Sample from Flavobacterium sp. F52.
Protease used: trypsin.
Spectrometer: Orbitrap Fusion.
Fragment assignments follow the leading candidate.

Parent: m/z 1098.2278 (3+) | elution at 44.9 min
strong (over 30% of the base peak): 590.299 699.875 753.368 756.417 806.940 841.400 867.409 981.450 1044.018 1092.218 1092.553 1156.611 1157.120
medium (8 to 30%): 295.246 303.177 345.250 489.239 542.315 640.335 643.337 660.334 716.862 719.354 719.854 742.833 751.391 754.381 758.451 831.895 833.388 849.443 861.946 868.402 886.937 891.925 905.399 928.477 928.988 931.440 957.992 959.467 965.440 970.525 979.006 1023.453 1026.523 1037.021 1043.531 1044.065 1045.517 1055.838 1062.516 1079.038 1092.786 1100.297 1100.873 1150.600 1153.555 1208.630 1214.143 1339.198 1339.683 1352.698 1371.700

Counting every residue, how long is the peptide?
It has 28 residues.

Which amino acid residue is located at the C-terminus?
Arginine (R)

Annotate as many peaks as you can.
303.177 y2 | 590.299 y4 | 753.368 y5 | 867.409 y6 | 981.450 y7 | 719.354 y11++ | 970.525 b9 | 643.337 b12++ | 699.875 b13++ | 756.417 b14++ | 806.940 b15++ | 928.477 b17++ | 979.006 b18++ | 1043.531 b19++ | 1156.611 b21++ | 831.895 y13-H2O++ | 1153.555 y19-NH3++ | 1092.218 p-H2O+++ | 1092.553 p-NH3+++ | 719.854 y11++ isotope | 1157.120 b21++ isotope

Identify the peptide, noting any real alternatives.
LLKPGGC(+57.02)LMISDLITQDTELLNNYTWQR - near certain, 99%

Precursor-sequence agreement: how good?
The error is -0.5 ppm, given a calculated m/z of 1098.2283.